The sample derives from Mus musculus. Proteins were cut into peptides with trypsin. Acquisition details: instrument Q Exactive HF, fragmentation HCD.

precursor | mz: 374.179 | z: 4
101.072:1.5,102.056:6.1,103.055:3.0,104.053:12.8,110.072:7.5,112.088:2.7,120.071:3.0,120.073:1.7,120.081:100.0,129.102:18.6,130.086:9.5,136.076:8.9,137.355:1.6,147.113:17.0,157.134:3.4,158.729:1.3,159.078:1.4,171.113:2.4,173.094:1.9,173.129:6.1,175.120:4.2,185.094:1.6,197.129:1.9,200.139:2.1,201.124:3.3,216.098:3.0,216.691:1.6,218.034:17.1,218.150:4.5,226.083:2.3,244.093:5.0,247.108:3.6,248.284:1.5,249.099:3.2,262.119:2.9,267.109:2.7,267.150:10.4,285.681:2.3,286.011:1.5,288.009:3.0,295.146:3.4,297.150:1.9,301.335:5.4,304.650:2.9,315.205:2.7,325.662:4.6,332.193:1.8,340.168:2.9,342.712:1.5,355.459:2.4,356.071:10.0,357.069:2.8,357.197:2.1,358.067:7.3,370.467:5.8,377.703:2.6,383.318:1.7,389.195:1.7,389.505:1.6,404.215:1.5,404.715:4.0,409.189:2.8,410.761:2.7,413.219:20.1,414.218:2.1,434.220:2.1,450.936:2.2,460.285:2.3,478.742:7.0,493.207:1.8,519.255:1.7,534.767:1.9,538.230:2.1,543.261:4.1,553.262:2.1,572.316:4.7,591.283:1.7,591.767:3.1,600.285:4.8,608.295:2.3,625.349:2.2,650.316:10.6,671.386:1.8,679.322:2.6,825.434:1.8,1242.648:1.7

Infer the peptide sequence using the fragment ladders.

The precursor at m/z 374.179 with charge 4+ has a neutral mass of 1492.687 Da.

Take water plus a proton (19.018) as the start and read the y series from the C-terminus:
y1 147.113: +128.095 = K
y2 218.150: +71.037 = A
y3 332.193: +114.043 = N
y5 625.349: +293.156 = a gap that fits H + R (order open)
y7 825.434: +200.085 = a gap that fits A + E (order open)
MH+ - last y ion: 668.26 = a gap of unknown composition

b ladder, read from the N-terminal end, beginning with a proton (1.007):
b2 295.146: +294.139 = a gap consistent with F + F
b3 409.189: +114.043 = N
b4 538.230: +129.041 = E

Given the precursor mass, the b ion at 538.230 and the y ion at 825.434 break bonds that are 131.04 apart: M

Sequence with mass gaps: (294.139 Da)NEM(200.085 Da)(293.156 Da)NAK.

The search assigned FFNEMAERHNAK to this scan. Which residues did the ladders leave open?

294.139 Da is FF, whose residues add up to 294.137.
200.085 Da is AE, whose residues add up to 200.080.
293.156 Da is RH, whose residues add up to 293.160.
Whole peptide: calculated 1492.688 Da, measured 1492.687.

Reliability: firm
Annotated peaks: imm(E) 102.06, imm(M) 104.05, imm(H) 110.07, imm(R-NH3) 112.09, imm(F) 120.08, y1-H2O 129.10, y1-NH3 130.09, y1 147.11, y2-H2O 200.14, y2-NH3 201.12, NE-CO internal 216.10, y2 218.15, NE-H2O internal 226.08, NE internal 244.09, FN internal 262.12, a2 267.15, b2 295.15, y3 332.19, y6²⁺ 377.70, y7-H2O²⁺ 404.22, b3 409.19, y7²⁺ 413.22, y8²⁺ 478.74, b4 538.23, y9²⁺ 543.26, y10-H2O²⁺ 591.28, y10-NH3²⁺ 591.77, y10²⁺ 600.29, y5 625.35, y7 825.43